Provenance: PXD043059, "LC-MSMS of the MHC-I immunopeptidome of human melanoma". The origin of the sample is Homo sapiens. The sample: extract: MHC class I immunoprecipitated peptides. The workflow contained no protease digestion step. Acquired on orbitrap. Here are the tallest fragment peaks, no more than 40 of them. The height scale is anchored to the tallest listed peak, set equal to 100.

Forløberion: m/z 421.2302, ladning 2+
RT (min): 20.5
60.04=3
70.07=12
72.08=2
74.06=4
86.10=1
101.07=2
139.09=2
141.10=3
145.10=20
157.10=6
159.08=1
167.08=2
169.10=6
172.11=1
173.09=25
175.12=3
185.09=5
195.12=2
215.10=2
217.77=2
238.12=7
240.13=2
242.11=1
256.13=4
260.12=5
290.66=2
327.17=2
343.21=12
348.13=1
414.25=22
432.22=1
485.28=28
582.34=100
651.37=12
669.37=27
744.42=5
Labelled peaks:
y1	175.12
y3	343.21
y4	414.25
y5	485.28
y6	582.34
y7	669.37
b2	173.09
b3	260.12
b3-H2O	242.11
a1	74.06
a2	145.10
internal PA-CO	141.10
internal SP-CO	157.10
internal AS	159.08
internal SP-H2O	167.08
internal PA	169.10
internal SP	185.09
internal ASP-H2O	238.12
internal PAA	240.13
internal ASP	256.13
internal ASPA	327.17
imm(S)	60.04
imm(P)	70.07
Best candidate: TASPAAPAR (prob. 0.99)
PTMs: none
Calculated monoisotopic mass: 840.4454 Da
Matched intensity: 90%
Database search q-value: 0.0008
Organism: Homo sapiens
Stretches of unproven order: T1-A2, P7-A8